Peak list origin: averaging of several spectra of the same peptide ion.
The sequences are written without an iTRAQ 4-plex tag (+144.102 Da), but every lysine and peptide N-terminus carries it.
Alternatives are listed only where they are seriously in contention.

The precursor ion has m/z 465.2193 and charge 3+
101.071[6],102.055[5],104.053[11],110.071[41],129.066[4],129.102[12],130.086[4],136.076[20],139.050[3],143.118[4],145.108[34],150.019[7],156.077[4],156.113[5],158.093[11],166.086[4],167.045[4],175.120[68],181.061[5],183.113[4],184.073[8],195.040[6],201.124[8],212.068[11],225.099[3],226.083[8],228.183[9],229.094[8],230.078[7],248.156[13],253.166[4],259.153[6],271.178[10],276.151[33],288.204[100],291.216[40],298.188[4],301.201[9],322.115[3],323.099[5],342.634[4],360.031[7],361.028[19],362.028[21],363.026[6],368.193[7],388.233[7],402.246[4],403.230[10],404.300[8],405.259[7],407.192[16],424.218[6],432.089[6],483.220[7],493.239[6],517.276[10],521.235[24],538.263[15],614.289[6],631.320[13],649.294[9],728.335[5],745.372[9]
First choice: MMNQNNNDIR
Estimated confidence: 99%
Competing matches: none in contention
Elemental formula: C51[13C]3H92N19[15N]O19S2 | Theoretical neutral mass: 1392.6360 Da | Explained intensity: 51% | Backbone bonds with an ion: 9 of 9 | Order taken from the database: none
Peak annotations: 288.204 (y2); 175.120 (y1); 145.108 (tag ion); 276.151 (b1); 521.235 (b3); 407.192 (b2); 248.156 (a1); 631.320 (y5); 158.093 (y1-17); 104.053 (imm(M)); 517.276 (y4); 403.230 (y3); 271.178 (y2-17); 649.294 (b4); 229.094 (int(NN)); 230.078 (int(ND)); 101.071 (imm(Q)); 493.239 (a3); 614.289 (y5-17); 728.335 (y6-17)

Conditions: The specimen is from Plasmodium falciparum. The fragments were produced by HCD.